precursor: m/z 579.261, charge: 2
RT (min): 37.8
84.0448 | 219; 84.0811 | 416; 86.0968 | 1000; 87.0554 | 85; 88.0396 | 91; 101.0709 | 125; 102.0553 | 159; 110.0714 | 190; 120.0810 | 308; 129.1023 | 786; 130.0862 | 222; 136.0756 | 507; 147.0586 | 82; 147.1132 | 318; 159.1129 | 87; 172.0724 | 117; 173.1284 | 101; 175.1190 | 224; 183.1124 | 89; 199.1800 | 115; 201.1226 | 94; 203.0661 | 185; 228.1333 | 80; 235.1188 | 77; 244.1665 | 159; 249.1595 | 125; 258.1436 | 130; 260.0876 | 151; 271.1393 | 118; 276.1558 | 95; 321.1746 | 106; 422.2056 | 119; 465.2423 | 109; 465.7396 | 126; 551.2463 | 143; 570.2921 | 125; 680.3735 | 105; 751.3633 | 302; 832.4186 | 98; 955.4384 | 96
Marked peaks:
147.1132  y1
422.2056  y3
551.2463  y4
751.3633  y6
955.4384  y8
203.0661  b2
260.0876  b3
129.1023  y1-18
130.0862  y1-17
84.0448  immonium E-18
84.0811  immonium K-17
86.0968  immonium L/I
88.0396  immonium D
102.0553  immonium E
120.0810  immonium F
Matches:
1. SDGFSIETC(+71.04)K, probability 0.99
Chemical formula: C48H76N12O19S | Theoretical neutral mass: 1156.5070 Da | Matched intensity: 58% | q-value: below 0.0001

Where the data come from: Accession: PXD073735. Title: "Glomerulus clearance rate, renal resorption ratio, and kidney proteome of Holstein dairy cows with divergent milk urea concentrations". The sample was taken from Bos taurus. Experimental condition: strain: German Holstein; material: kidney cortex and medulla; medium: total mixed ration, 15% crude protein. The peptides result from digestion with trypsin. Instrument for these spectra: Q Exactive HF.